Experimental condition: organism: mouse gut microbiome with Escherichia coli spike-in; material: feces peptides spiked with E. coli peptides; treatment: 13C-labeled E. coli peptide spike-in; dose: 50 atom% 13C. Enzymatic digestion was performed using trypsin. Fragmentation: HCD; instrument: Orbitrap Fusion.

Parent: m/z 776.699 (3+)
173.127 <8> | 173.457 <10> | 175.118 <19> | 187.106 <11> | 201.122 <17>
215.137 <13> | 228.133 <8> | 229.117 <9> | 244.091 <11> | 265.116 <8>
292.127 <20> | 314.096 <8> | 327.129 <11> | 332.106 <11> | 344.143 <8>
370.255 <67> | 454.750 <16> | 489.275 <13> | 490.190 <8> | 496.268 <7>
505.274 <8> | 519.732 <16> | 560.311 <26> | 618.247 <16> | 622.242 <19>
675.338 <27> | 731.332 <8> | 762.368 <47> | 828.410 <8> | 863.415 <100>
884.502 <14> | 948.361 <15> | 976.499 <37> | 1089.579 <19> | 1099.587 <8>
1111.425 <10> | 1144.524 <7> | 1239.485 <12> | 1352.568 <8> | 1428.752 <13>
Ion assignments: y1 175.12, y4 489.28, y5 560.31, y6 675.34, y7 762.37, y8 863.42, y9 976.50, y10 1089.58, b2 265.12, b5 622.24, b8 948.36, b9 1111.43, b10 1239.49, b11 1352.57, b4-H2O 490.19, int. IT 215.14, int. NI 228.13, int. NE 244.09, int. YQ 292.13, int. NPD 327.13, int. PDNYQ 618.25, int. PDNYQL 731.33
Best candidate: YTNENPDNYQLITSDASNIR
Posterior probability: 99%
Monoisotopic mass: 2327.0666 Da
Backbone bonds with an ion: 12 of 19
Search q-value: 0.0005
Measured neutral mass: 2327.075 Da
Cleavage: one end was not made by the enzyme